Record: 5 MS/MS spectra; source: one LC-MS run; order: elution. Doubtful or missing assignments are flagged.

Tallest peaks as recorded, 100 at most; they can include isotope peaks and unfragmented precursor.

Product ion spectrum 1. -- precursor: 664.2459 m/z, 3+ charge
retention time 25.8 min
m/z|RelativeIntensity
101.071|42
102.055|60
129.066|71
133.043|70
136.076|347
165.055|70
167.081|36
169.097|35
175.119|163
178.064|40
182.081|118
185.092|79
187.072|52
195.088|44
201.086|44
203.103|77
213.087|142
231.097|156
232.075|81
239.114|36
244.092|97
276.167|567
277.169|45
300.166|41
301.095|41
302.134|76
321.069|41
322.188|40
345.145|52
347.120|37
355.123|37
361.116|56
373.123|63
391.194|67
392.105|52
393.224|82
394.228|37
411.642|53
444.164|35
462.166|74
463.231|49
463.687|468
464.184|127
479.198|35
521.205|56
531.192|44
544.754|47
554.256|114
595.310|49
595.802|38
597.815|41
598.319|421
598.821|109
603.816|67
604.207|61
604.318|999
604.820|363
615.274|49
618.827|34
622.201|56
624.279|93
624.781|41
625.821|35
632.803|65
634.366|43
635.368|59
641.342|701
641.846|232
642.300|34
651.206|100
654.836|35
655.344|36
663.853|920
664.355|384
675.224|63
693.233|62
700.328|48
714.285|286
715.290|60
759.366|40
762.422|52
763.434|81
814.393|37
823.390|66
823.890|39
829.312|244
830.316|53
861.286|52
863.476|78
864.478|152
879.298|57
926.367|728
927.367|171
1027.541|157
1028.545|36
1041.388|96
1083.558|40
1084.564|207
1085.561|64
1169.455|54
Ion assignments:
ion	m/z
y1 +R	175.119
y2 +T	276.167
y3 +D	391.194
y4 +Y	554.256
y5 +C[+57.0215]	714.285
y6 +D	829.312
y7 +P	926.367
y7²⁺	463.687
y8 +D	1041.388
y8²⁺	521.205
y10 +GA	1169.455
b2 +TE	231.097
b3 +A	302.134
b4 +C[+57.0215]	462.166
b5 +C[+57.0215]	622.201
b6 +A	693.233
b8 +EG	879.298
b2-H2O	213.087
b6-H2O	675.224
b8-H2O	861.286
a2	203.103
internal GAD	244.092
internal EAC[+57.0215]	361.116
internal AC[+57.0215]C[+57.0215]	392.105
internal PDC[+57.0215]YD	651.206
imm. E	102.055
imm. C(cam)	133.043
imm. Y	136.076
y2+i	277.169
y5+i	715.290
y6+i	830.316
y7+i	927.367
Hits:
* TEAC[+57.0215]C[+57.0215]AEGADPDC[+57.0215]YDTR | confident

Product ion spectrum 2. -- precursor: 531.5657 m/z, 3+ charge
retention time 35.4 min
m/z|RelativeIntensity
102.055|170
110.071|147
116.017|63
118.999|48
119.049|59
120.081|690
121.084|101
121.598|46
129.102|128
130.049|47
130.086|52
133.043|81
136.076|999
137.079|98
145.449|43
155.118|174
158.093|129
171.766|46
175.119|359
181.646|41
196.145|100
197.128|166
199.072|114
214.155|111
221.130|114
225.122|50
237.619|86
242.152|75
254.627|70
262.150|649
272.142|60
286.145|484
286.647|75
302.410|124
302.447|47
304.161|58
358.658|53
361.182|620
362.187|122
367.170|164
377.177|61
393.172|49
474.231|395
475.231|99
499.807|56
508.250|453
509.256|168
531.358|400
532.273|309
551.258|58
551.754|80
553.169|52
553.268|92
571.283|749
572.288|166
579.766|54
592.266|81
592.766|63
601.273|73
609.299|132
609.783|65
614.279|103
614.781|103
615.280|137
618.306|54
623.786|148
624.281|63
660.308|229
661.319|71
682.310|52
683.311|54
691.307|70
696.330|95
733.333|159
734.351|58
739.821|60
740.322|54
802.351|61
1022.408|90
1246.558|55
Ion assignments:
ion	m/z
y1 +R	175.119
y2 +S	262.150
y3 +D	377.177
y4 +P	474.231
y4²⁺	237.619
y5 +P	571.283
y5²⁺	286.145
b1 +[+26.0157]-K	155.118
b4 +YWN	618.306
b5 +D	733.333
b5²⁺	367.170
b7 +C[+57.0215]E	1022.408
y1-NH3	158.093
y5-H2O	553.268
y6-H2O	682.310
b4-NH3	601.273
b5-NH3²⁺	358.658
imm. E	102.055
imm. C(cam)	133.043
imm. Y	136.076
imm. Y+i	137.079
y5²⁺+i	286.647
y4+i	475.231
y5+i	572.288
Hits:
* [+26.0157]-KYWNDC[+57.0215]EPPDSR | fairly confident

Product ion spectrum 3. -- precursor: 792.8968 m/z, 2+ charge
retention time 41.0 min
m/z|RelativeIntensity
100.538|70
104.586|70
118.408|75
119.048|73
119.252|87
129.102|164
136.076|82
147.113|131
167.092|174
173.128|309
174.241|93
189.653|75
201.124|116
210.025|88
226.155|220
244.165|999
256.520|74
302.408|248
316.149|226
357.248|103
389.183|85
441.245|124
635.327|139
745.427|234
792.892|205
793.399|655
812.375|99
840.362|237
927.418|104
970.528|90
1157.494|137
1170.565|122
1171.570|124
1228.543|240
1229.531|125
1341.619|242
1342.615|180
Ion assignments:
ion	m/z
y1 +K	147.113
y2 +P	244.165
y3 +L	357.248
y7	745.427
y10 +AC[+57.0215]H[+57.0215]	1170.565
y11²⁺ +V	635.327
b2 +SI	201.124
b3 +D	316.149
b7	840.362
b10 +PGY	1157.494
b11 +A	1228.543
b12 +L	1341.619
y1-H2O	129.102
y2-H2O	226.155
a2	173.128
a7	812.375
precursor²⁺	792.892
internal PGYA	389.183
imm. Y	136.076
y10+i	1171.570
b12+i	1342.615
Hits:
* SIDVAC[+57.0215]H[+57.0215]PGYALPK | leaning

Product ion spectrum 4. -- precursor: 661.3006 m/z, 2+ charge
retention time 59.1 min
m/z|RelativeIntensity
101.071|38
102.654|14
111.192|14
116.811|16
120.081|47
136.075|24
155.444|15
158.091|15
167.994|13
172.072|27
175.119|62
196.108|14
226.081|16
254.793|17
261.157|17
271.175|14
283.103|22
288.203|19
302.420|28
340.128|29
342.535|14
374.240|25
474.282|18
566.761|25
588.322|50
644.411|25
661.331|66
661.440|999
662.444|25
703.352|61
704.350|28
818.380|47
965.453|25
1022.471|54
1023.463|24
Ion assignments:
ion	m/z
y1 +R	175.119
y2 +L	288.203
y3 +W	474.282
y4 +N	588.322
y5 +N[+0.9840]	703.352
y6 +N[+0.9840]	818.380
y7 +F	965.453
y8 +G	1022.471
b2 +GN	172.072
y1-NH3	158.091
y2-NH3	271.175
b3-NH3	283.103
b4-NH3	340.128
imm. Q	101.071
imm. F	120.081
y5+i	704.350
Hits:
* GNQGFN[+0.9840]N[+0.9840]NWLR | fairly confident
* GNQGFN[+0.9840]NN[+0.9840]WLR | doubtful

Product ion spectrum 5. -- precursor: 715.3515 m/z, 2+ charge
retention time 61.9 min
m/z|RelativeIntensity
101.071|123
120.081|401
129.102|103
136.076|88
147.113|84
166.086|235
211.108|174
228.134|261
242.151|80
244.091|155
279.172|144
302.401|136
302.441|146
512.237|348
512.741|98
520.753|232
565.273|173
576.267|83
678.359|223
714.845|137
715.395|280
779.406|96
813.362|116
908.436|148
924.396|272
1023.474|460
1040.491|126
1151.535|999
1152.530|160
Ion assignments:
ion	m/z
y1 +F	166.086
y2 +I	279.172
b2 +VQ	228.134
b5 +EAH	565.273
b6 +L	678.359
b7 +T	779.406
b8 +E	908.436
b9 +D	1023.474
b9²⁺	512.237
b10 +Q	1151.535
b10²⁺	576.267
b2-NH3	211.108
internal QI	242.151
internal DQ	244.091
imm. Q	101.071
imm. F	120.081
b9²⁺+i	512.741
b10+i	1152.530
Hits:
* VQEAHLTEDQIF | confident

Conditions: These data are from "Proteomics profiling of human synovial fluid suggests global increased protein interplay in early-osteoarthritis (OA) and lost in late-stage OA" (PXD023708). The sample derives from Homo sapiens. The study profiles the synovial fluid proteome of patients with late-stage knee osteoarthritis (arthroplasty), early knee osteoarthritis (arthroscopy for degenerative meniscal tear) and deceased controls without knee osteoarthritis. It examines differential expression and protein co-expression across the groups. Samples were measured mainly by data-independent acquisition, with some data-dependent runs. The protease used was trypsin. MS/MS on Q Exactive HF-X, fragmentation by HCD.